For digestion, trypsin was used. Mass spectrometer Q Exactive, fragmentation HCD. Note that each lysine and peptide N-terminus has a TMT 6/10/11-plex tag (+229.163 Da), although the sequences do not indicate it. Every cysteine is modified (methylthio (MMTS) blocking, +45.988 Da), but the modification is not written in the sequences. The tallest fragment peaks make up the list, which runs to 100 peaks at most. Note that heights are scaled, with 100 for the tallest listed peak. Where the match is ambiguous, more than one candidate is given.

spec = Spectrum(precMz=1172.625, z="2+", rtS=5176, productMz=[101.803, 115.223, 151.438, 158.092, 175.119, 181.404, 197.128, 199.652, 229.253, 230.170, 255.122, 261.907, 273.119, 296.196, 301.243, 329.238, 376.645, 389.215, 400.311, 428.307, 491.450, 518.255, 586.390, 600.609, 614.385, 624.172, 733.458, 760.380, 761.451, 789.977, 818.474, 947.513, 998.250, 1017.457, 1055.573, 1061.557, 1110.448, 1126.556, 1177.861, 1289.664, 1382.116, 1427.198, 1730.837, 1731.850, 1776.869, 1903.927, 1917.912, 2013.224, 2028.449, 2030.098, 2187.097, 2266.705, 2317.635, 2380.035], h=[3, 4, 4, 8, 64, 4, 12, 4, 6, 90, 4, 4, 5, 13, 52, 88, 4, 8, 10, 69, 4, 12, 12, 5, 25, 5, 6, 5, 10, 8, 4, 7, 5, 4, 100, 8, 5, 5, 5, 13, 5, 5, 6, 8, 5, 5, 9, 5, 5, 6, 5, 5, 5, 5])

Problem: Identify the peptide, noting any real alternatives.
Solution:
* VVWFGENLDPVVLEEVDR | 99%

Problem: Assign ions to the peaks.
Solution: y1-NH3+ at 158.092 | y1+ at 175.119 | internal-PV at 197.128 | whole tag at 230.170 | y2-NH3+ at 273.119 | internal-PVV at 296.196 | a1+ at 301.243 | b1+ at 329.238 | y3+ at 389.215 | a2+ at 400.311 | b2+ at 428.307 | y4+ at 518.255 | a3+ at 586.390 | b3+ at 614.385 | a4+ at 733.458 | y6+ at 760.380 | b4+ at 761.451 | b5+ at 818.474 | b6+ at 947.513 | y9+ at 1055.573 | b7+ at 1061.557 | b9+ at 1289.664 | y15+ at 1730.837 | y15+ 13C at 1731.850

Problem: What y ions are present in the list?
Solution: y1, y3, y4, y6, y9 and y15.

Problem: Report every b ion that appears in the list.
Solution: b1, b2, b3, b4, b5, b6, b7 and b9.

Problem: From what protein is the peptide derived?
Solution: NAD-dependent protein deacylase sirtuin-5, mitochondrial (SIRT5, A0A5F9CZ57), residues 220 to 237.

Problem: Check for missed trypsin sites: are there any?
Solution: Count: 0.